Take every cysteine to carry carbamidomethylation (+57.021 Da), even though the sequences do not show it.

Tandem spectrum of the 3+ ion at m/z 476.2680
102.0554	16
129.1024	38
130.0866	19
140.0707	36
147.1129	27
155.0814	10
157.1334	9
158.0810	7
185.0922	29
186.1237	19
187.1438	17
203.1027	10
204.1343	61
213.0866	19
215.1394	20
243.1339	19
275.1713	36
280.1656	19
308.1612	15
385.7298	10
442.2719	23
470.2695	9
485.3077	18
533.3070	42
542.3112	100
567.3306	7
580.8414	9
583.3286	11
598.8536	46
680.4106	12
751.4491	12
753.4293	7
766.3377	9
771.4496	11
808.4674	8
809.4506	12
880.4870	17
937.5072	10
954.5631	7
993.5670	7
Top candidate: ETLEALREPLAGK
Chance of being right: 0.99
Modifications: none
Chemical formula: C62H107N17O21
Monoisotopic mass: 1425.7827 Da
Mass error: -0.4 ppm
Matched intensity: 69%
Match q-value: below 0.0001
Protein match: Oxidoreductase (FRAAL5173, Q0RFD3)
Organism: Frankia alni
Observed mass: 1425.782 Da
Order taken from the database: E1-T2, E4-A5, R7-E8, P9-L10
Peak labels: 147.11 (y1) | 204.13 (y2) | 275.17 (y3) | 485.31 (y5) | 385.73 (y7^2) | 442.27 (y8^2) | 542.31 (y10^2) | 598.85 (y11^2) | 129.10 (y1-H2O) | 130.09 (y1-NH3) | 186.12 (y2-H2O) | 753.43 (y7-NH3) | 533.31 (y10-H2O^2) | 213.09 (b2-H2O) | 102.06 (a1) | 203.10 (a2) | 470.27 (precursor-H2O^3) | 187.14 (internal TL-CO) | 215.14 (internal TL) | 243.13 (internal LE)

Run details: The sample was obtained from Frankia alni ACN14a. Sample conditions: strain: ACN14a. Proteolysis: trypsin. Source instrument: Q Exactive.